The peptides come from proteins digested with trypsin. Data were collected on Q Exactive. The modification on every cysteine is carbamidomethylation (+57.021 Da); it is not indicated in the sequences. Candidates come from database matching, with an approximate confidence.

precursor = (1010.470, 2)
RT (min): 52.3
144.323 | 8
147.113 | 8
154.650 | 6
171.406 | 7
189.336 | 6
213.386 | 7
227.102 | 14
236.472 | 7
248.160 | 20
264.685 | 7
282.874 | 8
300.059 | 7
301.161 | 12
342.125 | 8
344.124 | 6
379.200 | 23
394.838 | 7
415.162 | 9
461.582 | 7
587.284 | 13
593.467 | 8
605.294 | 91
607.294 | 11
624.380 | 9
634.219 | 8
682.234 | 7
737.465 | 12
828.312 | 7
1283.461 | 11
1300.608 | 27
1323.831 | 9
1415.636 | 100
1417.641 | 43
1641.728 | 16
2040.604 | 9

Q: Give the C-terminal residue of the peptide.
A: Lysine (K)

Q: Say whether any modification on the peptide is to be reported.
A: No modification to report.

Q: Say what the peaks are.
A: 1415.636 (b12), 605.294 (y5), 1300.608 (b11), 379.200 (y3), 248.160 (y2), 1641.728 (b14), 227.102 (internal PE), 587.284 (y5-18), 301.161 (b3), 737.465 (b7), 1283.461 (y10), 624.380 (b6), 147.113 (y1)

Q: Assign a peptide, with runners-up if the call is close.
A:
  SGRPIILCCQDDPEMTK 99%

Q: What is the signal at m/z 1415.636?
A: The ion observed at m/z 1415.636 is b12. It represents the first 12 residues (SGRPIILCCQDD), charge 1+.

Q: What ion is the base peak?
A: The peak at m/z 1415.636 is the ion b12, which here means the first 12 residues (SGRPIILCCQDD), charge 1+.

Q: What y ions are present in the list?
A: y1, y2, y3, y5 and y10.